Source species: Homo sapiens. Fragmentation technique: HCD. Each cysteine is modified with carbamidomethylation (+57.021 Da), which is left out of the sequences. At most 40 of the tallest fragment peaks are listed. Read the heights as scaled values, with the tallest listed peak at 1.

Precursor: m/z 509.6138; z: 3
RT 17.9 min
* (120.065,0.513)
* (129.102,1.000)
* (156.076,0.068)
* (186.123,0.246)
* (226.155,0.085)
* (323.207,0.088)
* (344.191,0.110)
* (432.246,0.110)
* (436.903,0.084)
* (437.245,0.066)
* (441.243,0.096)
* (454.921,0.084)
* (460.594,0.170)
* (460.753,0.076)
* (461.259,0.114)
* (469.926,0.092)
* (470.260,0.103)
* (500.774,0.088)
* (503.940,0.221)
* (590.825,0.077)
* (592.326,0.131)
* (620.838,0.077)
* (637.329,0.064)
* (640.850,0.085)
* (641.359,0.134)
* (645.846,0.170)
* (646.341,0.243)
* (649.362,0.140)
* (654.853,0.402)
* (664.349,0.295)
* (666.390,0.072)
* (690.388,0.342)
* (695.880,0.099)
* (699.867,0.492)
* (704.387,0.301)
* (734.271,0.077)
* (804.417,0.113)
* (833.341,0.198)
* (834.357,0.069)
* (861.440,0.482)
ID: KASGPPKGPSRASSVT (prob. 99%)
Calculated monoisotopic mass: 1525.8213 Da
Bond coverage: 9 of 15
Source protein: Cysteine-rich protein 2 (CRIP2, P52943)
Species: Homo sapiens
Observed mass: 1525.820 Da
Identified fragments: 120.065 y1 +T | 804.417 y8 | 861.440 y9 +G | 592.326 y12²⁺ +PPK | 620.838 y13²⁺ +G | 664.349 y14²⁺ +S | 699.867 y15²⁺ +A | 344.191 b4 | 441.243 b5 +P | 666.390 b7 +PK | 654.853 b14²⁺ | 704.387 b15²⁺ +V | 649.362 b7-NH3 | 645.846 b14-H2O²⁺ | 646.341 b14-NH3²⁺ | 695.880 b15-NH3²⁺ | 503.940 prec-NH3³⁺ | 186.123 int(KG) | 226.155 int(PK) | 323.207 int(PPK)